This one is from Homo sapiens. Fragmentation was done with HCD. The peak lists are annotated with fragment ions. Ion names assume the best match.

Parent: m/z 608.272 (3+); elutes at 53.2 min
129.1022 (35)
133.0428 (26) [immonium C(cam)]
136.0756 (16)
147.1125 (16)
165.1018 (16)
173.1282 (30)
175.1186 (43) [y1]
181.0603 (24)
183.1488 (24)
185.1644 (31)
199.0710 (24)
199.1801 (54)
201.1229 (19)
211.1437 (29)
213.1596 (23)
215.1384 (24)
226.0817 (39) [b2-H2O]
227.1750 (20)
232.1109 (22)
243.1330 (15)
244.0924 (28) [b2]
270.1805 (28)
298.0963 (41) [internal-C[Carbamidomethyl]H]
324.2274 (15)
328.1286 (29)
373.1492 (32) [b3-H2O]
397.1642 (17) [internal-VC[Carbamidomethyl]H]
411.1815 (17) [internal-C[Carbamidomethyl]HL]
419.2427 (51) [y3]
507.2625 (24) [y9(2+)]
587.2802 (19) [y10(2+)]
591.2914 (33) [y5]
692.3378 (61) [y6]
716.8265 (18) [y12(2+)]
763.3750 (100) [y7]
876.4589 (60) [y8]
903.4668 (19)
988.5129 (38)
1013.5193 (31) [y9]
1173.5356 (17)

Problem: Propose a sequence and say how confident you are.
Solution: ENFC[Carbamidomethyl]VC[Carbamidomethyl]HLATGDMLR
Assignment confidence: 99%

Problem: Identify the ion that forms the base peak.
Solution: That's y7 at m/z 763.3750, in other words the last 7 residues (ATGDMLR), charge 1+.

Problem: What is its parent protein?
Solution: Adenylate kinase 2, mitochondrial (AK2, P54819), residues 37 to 51.

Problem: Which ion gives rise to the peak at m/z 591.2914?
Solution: For m/z 591.2914, the assignment is y5: the last 5 residues (GDMLR), charge 1+.